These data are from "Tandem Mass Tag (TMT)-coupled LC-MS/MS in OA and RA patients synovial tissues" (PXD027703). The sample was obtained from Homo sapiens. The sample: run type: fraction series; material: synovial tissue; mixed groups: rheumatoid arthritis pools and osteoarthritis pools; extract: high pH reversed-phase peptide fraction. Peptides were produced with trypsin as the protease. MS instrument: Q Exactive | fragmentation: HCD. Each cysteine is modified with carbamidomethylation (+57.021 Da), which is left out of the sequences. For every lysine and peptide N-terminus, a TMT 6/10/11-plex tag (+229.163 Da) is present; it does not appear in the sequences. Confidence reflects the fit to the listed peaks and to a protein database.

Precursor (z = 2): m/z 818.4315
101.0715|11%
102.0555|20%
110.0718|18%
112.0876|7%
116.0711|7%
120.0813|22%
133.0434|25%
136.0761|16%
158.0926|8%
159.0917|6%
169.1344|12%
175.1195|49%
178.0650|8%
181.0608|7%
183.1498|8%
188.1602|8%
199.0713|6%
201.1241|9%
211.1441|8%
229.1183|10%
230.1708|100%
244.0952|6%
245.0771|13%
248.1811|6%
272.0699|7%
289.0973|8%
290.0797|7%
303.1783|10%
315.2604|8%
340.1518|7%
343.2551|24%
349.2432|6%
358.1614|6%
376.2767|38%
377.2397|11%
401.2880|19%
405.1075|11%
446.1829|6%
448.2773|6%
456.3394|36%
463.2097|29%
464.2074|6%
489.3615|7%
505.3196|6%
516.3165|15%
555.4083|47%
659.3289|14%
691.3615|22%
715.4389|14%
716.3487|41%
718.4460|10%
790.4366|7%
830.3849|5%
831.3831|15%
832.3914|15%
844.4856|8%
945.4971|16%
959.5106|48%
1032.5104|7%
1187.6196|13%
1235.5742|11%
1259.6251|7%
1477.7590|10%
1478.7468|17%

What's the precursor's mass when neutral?
Applying (m/z − 1.00728) × 2 yields 1634.848 Da.

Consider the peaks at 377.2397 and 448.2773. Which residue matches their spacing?
Observed 71.0376, residue mass 71.0371, matched to alanine (A).

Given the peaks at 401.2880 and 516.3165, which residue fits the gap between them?
It works out to 115.0285, which fits aspartate (D) (residue mass 115.0269).

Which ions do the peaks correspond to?
175.12: y1+, 401.29: y3+, 516.32: y4+, 945.50: y8+, 1259.63: y11+, 377.24: b1+, 448.28: b2+, 691.36: b4+, 790.44: b5+, 1235.57: b9+, 158.09: y1-NH3+, 349.24: a1+, 101.07: immonium Q, 112.09: immonium R-NH3, 120.08: immonium F, 230.17: whole tag

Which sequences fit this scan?
* FAQDVSQDDLIR | 0.99

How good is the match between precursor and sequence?
The expected m/z is 818.4306, making the error +1.1 ppm.

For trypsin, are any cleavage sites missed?
Zero.